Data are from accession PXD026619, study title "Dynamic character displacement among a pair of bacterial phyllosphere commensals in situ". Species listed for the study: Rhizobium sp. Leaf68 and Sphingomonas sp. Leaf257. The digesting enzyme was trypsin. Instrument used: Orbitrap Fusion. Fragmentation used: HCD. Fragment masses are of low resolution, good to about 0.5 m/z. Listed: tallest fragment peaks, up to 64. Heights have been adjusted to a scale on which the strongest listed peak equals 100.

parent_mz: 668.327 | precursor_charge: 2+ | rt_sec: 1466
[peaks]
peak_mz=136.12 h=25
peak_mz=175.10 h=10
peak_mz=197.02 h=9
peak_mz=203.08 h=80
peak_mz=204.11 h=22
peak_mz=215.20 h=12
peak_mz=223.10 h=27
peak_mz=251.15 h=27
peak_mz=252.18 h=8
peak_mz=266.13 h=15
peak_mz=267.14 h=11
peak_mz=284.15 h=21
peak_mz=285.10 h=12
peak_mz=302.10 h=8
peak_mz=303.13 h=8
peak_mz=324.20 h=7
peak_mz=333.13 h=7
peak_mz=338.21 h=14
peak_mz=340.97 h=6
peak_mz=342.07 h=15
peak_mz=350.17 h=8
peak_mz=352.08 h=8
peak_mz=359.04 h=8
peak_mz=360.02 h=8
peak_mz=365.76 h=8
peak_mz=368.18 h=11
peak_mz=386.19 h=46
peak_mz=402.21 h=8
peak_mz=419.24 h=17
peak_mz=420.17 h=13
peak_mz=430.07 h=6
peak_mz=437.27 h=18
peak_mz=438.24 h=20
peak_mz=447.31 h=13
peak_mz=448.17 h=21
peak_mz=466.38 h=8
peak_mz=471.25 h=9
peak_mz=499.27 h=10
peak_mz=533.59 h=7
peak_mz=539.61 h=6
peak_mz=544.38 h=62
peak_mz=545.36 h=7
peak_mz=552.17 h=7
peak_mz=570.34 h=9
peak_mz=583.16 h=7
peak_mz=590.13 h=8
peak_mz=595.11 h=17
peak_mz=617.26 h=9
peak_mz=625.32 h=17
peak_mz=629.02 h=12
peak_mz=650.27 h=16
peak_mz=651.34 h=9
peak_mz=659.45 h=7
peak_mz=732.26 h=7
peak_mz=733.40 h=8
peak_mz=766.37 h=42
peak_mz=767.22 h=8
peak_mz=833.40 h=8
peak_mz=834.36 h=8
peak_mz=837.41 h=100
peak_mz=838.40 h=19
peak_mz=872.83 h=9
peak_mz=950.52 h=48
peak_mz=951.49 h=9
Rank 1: FTHLAGNQEYR (confidence 99%)
Mods: none
Explained intensity: 43%
Backbone bonds with an ion: 6 of 10
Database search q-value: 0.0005
Source protein: Alkyl hydroperoxide reductase AhpD (ahpD, A0ABU5LKQ0)
Precursor neutral mass: 1334.639 Da
Explained peaks: 175.10 y1+, 338.21 y2+, 766.37 y6+, 837.41 y7+, 419.24 y7++, 950.52 y8+, 544.38 y9++, 386.19 b3+, 499.27 b4+, 570.34 b5+, 368.18 b3-H2O+, 552.17 b5-H2O+, 471.25 a4+, 659.45 precursor-H2O++, 136.12 Y immonium, 767.22 y6+ iso1, 838.40 y7+ iso1, 951.49 y8+ iso1